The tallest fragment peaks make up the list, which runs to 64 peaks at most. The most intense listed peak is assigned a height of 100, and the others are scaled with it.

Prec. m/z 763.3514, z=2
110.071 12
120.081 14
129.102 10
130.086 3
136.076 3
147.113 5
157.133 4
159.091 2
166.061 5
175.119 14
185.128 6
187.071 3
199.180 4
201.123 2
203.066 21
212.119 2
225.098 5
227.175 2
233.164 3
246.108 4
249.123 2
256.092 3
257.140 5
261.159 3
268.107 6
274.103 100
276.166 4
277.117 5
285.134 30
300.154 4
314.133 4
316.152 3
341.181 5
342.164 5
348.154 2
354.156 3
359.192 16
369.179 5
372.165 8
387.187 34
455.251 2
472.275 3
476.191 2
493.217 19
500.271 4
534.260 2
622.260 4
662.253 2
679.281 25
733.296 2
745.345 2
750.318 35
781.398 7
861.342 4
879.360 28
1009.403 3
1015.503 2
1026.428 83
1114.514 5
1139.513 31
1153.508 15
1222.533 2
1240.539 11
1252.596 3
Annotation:
y1 +R: 175.12
y2 +T: 276.17
y4 +GC[+57.0215]: 493.22
y5 +E: 622.26
y6 +G: 679.28
y7 +A: 750.32
y8 +E: 879.36
y9 +F: 1026.43
y10 +I: 1139.51
y11 +L: 1252.60
b2 +SD: 203.07
b3 +A: 274.10
b4 +L: 387.19
b5 +I: 500.27
y4-NH3: 476.19
y6-NH3: 662.25
y7-NH3: 733.30
y8-H2O: 861.34
y9-NH3: 1009.40
b3-H2O: 256.09
b4-H2O: 369.18
a3: 246.11
a4: 359.19
a5: 472.28
int AL-CO: 157.13
int AL: 185.13
int DA: 187.07
int LI-CO: 199.18
int LI: 227.18
int IF-CO: 233.16
int FE-CO: 249.12
int IF: 261.16
int FE: 277.12
int DAL: 300.15
int FEA: 348.15
Imm-F: 120.08
Proposed peptides:
1. SDALIFEAGEGC[+57.0215]TR | 99%
Mods: carbamidomethylation on C12 | Monoisotopic mass: 1524.6879 Da | Error: +0.3 ppm | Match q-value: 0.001

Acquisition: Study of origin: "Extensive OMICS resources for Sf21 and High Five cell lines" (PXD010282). The study covers Spodoptera frugiperda and Trichoplusia ni. Experimental condition: strain: Sf21; material: cells; extract: tryptic peptides, high pH reversed-phase prefractionated; method: MaxQuant Andromeda peak list, HCD FTMS. Digested with trypsin. Peaks come from MaxQuant's processed lists, in which most multiply charged fragments are given as 1+.